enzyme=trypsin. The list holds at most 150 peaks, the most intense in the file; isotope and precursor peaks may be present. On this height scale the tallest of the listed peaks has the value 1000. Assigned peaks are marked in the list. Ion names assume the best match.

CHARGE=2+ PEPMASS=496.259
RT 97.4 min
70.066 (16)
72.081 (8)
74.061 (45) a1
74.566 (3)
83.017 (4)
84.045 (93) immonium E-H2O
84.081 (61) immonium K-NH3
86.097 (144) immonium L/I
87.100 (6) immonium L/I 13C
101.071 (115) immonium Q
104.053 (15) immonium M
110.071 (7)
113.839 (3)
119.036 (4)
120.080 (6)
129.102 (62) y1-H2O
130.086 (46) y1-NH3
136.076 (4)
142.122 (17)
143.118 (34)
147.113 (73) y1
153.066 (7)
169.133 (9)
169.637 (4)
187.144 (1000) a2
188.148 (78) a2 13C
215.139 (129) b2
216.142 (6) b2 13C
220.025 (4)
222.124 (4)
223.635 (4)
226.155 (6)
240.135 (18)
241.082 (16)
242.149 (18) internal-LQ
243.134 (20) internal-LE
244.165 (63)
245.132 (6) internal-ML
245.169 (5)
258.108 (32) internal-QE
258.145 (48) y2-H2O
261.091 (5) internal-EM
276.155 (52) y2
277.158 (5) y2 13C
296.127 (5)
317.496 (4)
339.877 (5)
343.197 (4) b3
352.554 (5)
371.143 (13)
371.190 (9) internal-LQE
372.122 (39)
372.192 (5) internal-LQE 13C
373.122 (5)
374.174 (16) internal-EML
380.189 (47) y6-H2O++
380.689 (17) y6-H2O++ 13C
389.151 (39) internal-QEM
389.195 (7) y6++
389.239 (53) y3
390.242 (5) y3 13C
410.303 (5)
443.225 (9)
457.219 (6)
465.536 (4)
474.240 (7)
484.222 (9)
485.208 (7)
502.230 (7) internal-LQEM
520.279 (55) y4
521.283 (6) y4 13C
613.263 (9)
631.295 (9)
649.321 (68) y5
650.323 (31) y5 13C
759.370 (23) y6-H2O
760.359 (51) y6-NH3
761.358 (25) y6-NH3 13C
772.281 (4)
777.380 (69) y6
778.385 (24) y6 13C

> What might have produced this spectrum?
{"TLQEMLEK": 0.99}

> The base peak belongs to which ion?
Ion: a2. m/z: 187.144. Corresponds to the first 2 residues (TL), charge 1+, minus CO.

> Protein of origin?
Large ribosomal subunit protein uL13 (rplM, P56038, Helicobacter pylori), residues 87 to 94.

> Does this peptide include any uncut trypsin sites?
Zero.